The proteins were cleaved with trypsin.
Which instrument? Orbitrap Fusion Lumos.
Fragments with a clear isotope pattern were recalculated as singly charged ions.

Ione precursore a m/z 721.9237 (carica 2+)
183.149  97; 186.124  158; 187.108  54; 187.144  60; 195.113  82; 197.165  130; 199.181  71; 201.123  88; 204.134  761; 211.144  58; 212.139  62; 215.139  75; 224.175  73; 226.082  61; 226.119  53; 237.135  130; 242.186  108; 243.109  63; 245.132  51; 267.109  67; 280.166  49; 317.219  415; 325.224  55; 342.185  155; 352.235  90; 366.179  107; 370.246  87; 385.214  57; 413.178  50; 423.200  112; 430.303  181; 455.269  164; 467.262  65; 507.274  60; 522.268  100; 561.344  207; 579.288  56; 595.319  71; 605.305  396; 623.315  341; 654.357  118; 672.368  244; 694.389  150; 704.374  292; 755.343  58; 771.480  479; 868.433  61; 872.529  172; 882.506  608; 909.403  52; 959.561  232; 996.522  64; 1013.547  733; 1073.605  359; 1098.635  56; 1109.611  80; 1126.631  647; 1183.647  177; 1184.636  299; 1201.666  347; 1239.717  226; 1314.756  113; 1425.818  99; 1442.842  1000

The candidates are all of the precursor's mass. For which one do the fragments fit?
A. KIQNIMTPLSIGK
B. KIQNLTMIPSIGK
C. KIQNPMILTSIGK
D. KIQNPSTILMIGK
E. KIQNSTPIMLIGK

KIQNSTPIMLIGK, labeled E. Tally of matched b and y ions: 10 for A, 10 for B, 10 for C, 13 for D and 19 for E.

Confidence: almost certain
Peak identities:
183.149 int PI-CO
186.124 y2-H2O
187.108 y2-NH3
204.134 y2
211.144 int PI
224.175 b2-H2O
242.186 b2
243.109 int QN
245.132 int IM
317.219 y3
342.185 int PIM
352.235 b3-H2O
370.246 b3
385.214 b7^2
430.303 y4
455.269 int PIML
467.262 b4-NH3
507.274 b9^2
561.344 y5
654.357 b6-H2O
672.368 b6
771.480 y7
872.529 y8
882.506 b8
959.561 y9
996.522 b9-NH3
1013.547 b9
1073.605 y10
1098.635 a10
1109.611 b10-NH3
1126.631 b10
1183.647 y11-H2O
1184.636 y11-NH3
1201.666 y11
1239.717 b11
1314.756 y12
1442.842 precursor